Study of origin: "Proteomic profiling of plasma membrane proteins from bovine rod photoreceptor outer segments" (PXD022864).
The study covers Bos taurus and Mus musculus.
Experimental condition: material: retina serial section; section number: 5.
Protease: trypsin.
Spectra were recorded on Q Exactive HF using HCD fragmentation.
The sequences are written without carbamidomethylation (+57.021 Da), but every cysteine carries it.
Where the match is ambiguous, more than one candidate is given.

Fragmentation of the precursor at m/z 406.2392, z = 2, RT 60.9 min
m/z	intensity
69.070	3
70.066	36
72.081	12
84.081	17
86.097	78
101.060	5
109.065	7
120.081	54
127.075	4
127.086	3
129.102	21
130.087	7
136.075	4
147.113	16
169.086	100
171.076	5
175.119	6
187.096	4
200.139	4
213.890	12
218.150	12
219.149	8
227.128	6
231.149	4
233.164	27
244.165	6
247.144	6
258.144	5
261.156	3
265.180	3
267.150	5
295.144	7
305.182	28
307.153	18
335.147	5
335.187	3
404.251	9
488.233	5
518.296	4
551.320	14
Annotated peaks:
147.113: y1 +K
218.150: y2 +A
305.182: y3 +S
404.251: y4 +V
551.320: y5 +F
261.156: b2 +IF
129.102: y1-H2O
130.087: y1-NH3
200.139: y2-H2O
233.164: a2
219.149: int. FV-CO
247.144: int. FV
258.144: int. VSA
267.150: int. FF-CO
295.144: int. FF
72.081: imm. V
84.081: imm. K-NH3
86.097: imm. L/I
120.081: imm. F
Best candidate: IFFVSAK (0.99)
Chemical formula: C41H62N8O9
Precursor mass error: -0.2 ppm
Intensity explained: 58%
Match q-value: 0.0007
Measured neutral mass: 810.464 Da
Order taken from the database: I1-F2